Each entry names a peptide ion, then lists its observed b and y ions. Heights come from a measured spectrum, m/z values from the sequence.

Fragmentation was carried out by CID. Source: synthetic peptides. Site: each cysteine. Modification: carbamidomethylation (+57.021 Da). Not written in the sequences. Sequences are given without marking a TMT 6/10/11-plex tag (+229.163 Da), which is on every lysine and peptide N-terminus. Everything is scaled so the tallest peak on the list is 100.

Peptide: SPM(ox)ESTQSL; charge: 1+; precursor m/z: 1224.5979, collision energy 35
414.255 1 b2
561.290 4 b3
664.315 1 y6
690.333 36 b4
777.365 22 b5
878.413 27 b6
908.403 100 y8
1006.471 72 b7
1093.503 59 b8

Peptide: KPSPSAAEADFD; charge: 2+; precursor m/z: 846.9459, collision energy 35
513.821 10 b6++
549.340 14 b7++
587.428 25 b1
613.861 41 b8++
649.379 18 b9++
667.257 11 y6
684.481 1 b2
706.893 100 b10++
771.513 9 b3
780.427 30 b11++
825.326 3 y8
922.379 3 y9
955.598 3 b5
1026.635 4 b6
1097.672 4 b7
1106.464 11 y11
1226.714 3 b8
1297.752 1 b9
1412.779 1 b10

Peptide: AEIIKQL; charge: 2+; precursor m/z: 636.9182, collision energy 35
301.207 15 b1
430.250 48 b2
486.818 1 y6++
507.342 57 b5++
543.334 33 b3
571.371 100 b6++
617.418 37 y3
656.418 23 b4
730.502 37 y4
843.586 33 y5
972.629 30 y6
1013.676 4 b5

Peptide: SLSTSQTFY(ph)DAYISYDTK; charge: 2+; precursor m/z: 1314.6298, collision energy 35
376.276 15 y1
430.286 7 b2
477.323 63 y2
517.318 11 b3
592.350 13 y3
618.366 10 b4
652.832 3 y9++
705.398 11 b5
755.414 20 y4
774.347 5 y10++
833.457 37 b6
842.446 81 y5
847.881 8 y11++
898.405 6 y12++
934.504 19 b7
955.530 55 y6
962.434 14 y13++
1005.950 7 y14++
1056.474 7 y15++
1081.573 15 b8
1099.990 19 y16++
1118.593 26 y7
1156.532 16 y17++
1189.630 100 y8
1304.657 7 y9
1324.602 4 b9
1439.629 49 b10
1510.666 20 b11
1547.687 10 y10
1673.730 23 b12
1694.755 14 y11
1786.814 30 b13
1795.803 16 y12
1873.846 2 b14
1923.861 4 y13

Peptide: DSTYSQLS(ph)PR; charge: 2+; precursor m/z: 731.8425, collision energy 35
272.172 21 y2
345.197 93 b1
432.229 5 b2
439.170 2 y3
465.708 47 y7++
533.277 2 b3
552.254 3 y4
559.748 61 y9++
680.313 2 y5
696.340 7 b4
767.345 2 y6
783.372 1 b5
911.431 4 b6
930.408 8 y7
1024.515 4 b7
1031.456 1 y8
1118.488 100 y9
1191.513 2 b8
1288.566 3 b9

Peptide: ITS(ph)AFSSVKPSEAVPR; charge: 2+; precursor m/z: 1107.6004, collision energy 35
343.254 11 b1
371.240 4 y3
442.277 19 y4
444.302 16 b2
556.835 4 y8++
571.320 19 y5
606.369 8 y9++
611.300 6 b3
658.352 13 y6
682.337 12 b4
693.401 11 y11++
730.402 22 b9++
755.405 100 y7
802.454 16 y13++
822.444 17 b11++
829.406 18 b5
885.953 23 y14++
916.438 11 b6
922.484 18 b13++
936.477 50 y15++
972.018 65 b14++
1003.470 36 b7
1020.545 38 b15++
1112.662 17 y8
1211.731 26 y9
1298.763 34 y10
1385.795 41 y11
1459.796 51 b9
1532.863 16 y12
1556.849 5 b10
1603.901 17 y13
1643.881 5 b11
1770.899 1 y14
1772.924 10 b12
1843.961 8 b13
1871.947 3 y15
1943.029 20 b14

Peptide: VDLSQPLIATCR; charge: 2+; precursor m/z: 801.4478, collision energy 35
329.239 16 b1
335.150 2 y2
367.205 1 y6++
415.731 1 y7++
436.197 5 y3
444.266 100 b2
507.234 19 y4
557.350 26 b3
620.318 9 y5
644.382 30 b4
733.403 6 y6
772.440 64 b5
830.455 82 y7
869.493 8 b6
958.514 18 y8
982.577 26 b7
1045.546 41 y9
1095.661 26 b8
1158.630 82 y10
1166.698 17 b9
1267.746 5 b10
1273.657 42 y11
1427.777 7 b11

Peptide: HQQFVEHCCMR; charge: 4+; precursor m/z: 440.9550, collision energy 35
175.119 11 y1
184.118 8 b1++
233.599 2 y3++
248.147 33 b2++
298.112 13 y6+++
306.159 9 y2
312.177 39 b3++
313.614 20 y4++
331.135 1 y7+++
367.229 80 b1
379.200 34 b7+++
380.158 17 y8+++
382.143 25 y5++
385.711 23 b4++
422.844 49 y9+++
432.543 57 b8+++
435.245 6 b5++
446.665 13 y6++
465.530 11 y10+++
466.190 31 y3
485.887 10 b9+++
495.288 18 b2
496.199 37 y7++
499.766 41 b6++
529.567 2 b10+++
568.296 20 b7++
569.733 100 y8++
623.346 3 b3
626.221 66 y4
633.762 6 y9++
697.792 4 y10++
763.280 4 y5
770.415 1 b4
869.483 2 b5
892.322 3 y6
998.526 2 b6

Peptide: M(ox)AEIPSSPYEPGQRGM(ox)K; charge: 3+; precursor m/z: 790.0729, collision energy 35
509.787 12 y7++
690.369 6 b4
747.882 100 y11++
839.925 6 y13++
896.467 6 y14++
996.971 3 b16++
1350.645 3 b10

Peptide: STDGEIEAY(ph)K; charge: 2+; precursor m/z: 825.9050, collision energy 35
317.202 4 b1
376.276 7 y1
418.250 4 b2
533.277 100 b3
590.298 4 b4
619.305 8 y2
690.343 27 y3
719.341 31 b5
832.425 7 b6
932.469 24 y5
961.468 25 b7
1032.505 7 b8
1061.512 1 y6
1118.533 96 y7
1233.560 5 y8
1275.534 5 b9
1334.608 4 y9

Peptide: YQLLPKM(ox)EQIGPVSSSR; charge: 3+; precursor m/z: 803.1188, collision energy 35
521.292 1 b2
601.389 1 b6++
634.376 2 b3
689.358 2 y7
739.428 1 b8++
747.460 3 b4
782.422 100 y12++
830.948 2 y13++
859.999 1 b10++
930.500 1 y9
1117.119 1 b16++

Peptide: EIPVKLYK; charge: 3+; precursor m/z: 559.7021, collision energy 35
188.642 1 y1++
359.213 28 b1
376.276 10 y1
472.297 33 b2
505.344 9 y4++
513.342 32 b5++
539.339 15 y2
569.884 16 b6++
603.405 100 y6++
651.415 15 b7++
652.423 12 y3
659.947 48 y7++
668.418 4 b4
1205.802 1 y6

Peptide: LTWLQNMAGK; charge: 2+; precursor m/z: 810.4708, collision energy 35
343.254 55 b1
375.212 8 y5++
376.276 50 y1
433.297 65 y2
439.242 1 y6++
444.302 83 b2
504.334 71 y3
588.823 4 y8++
630.381 89 b3
635.375 40 y4
743.465 94 b4
749.418 96 y5
871.524 69 b5
877.476 84 y6
985.567 50 b6
990.560 85 y7
1116.607 46 b7
1176.640 67 y8
1187.644 32 b8
1244.666 17 b9
1277.687 100 y9